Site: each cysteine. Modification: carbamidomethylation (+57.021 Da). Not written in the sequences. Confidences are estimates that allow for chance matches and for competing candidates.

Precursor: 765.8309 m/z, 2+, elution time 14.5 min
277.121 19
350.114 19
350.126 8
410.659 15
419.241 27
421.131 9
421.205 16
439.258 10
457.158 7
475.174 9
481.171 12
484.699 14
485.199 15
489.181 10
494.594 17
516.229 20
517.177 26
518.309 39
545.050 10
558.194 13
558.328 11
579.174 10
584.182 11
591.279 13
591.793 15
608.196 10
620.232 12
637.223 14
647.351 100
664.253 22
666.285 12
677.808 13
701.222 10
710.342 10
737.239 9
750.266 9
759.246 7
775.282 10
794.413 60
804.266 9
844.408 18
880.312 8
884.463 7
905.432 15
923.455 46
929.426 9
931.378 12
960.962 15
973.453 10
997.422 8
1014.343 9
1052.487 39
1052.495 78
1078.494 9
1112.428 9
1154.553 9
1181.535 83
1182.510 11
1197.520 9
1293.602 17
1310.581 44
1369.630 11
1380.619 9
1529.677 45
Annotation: 350.114 y3+, 608.196 y5+, 737.239 y6+, 1112.428 y9+, 419.241 b4+, 518.309 b5+, 647.351 b6+, 794.413 b7+, 923.455 b8+, 1052.495 b9+, 1181.535 b10+, 591.279 b10++, 1310.581 b11+, 905.432 b8-H2O+, 517.177 int. EEEE
Call: HAPLVEFEEEESD (99%)
Modifications: none
Formula: C66H95N15O27
Calculated mass: 1529.6522 Da
Cleavages seen: 8 of 12
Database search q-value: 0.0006
From protein: Methylcrotonoyl-CoA carboxylase subunit alpha, mitochondrial (Mccc1, Q99MR8)
Position in protein: 704-716
Precursor neutral mass: 1529.647 Da
Specificity: one end was not made by the enzyme
Order taken from the database: H1-L4, S12-D13

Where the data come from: The sample analysed here came from Mus musculus. Conditions of this sample: method: nanoLC-MS/MS, timsTOF Pro. Proteolysis was carried out with trypsin.